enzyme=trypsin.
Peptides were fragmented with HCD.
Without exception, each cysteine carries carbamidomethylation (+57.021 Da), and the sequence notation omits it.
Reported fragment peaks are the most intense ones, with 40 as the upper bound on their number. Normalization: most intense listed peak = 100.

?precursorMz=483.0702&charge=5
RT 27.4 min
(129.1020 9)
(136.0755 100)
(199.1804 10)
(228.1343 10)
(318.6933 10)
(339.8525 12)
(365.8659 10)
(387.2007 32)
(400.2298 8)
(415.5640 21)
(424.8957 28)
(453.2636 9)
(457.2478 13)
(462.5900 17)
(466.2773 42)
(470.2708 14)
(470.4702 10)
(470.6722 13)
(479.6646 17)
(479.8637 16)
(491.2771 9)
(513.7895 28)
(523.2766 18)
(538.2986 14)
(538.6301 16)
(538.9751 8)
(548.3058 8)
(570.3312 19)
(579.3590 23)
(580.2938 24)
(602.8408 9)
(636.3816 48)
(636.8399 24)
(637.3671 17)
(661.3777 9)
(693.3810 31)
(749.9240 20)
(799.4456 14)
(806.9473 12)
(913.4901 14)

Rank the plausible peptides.
PHRIRM(ox)THNLLLNYGLYRK (very high)

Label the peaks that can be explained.
y1-H2O at 129.1020; imm Y at 136.0755; int. NL at 228.1343; y5++ at 318.6933; b9+++ at 387.2007; y6++ at 400.2298; b10+++ at 424.8957; y7++ at 457.2478; b11+++ at 462.5900; y3 at 466.2773; p-CH4SO^5 at 470.2708; p-CH4SO^5 iso1 at 470.4702; p-CH4SO^5 iso2 at 470.6722; p-NH3^5 at 479.6646; p-NH3^5 iso1 at 479.8637; y8++ at 513.7895; b8++ at 523.2766; b13+++ at 538.2986; b13+++ iso1 at 538.6301; y9++ at 570.3312; y4 at 579.3590; b9++ at 580.2938; y5 at 636.3816; b10++ at 636.8399; b11++ at 693.3810; b12++ at 749.9240; y6 at 799.4456; b13++ at 806.9473; y7 at 913.4901

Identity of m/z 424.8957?
The peak at m/z 424.8957 is the ion b10+++, which here means the first 10 residues (PHRIRMTHNL), charge 3+.

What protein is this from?
Histone deacetylase 1 (HDAC1, Q13547), residues 32 to 50 (shared; other genes: 1).

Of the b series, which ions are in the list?
b8, b9, b10, b11, b12 and b13.

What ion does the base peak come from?
m/z 136.0755 is identified as imm Y, representing the immonium ion of tyrosine.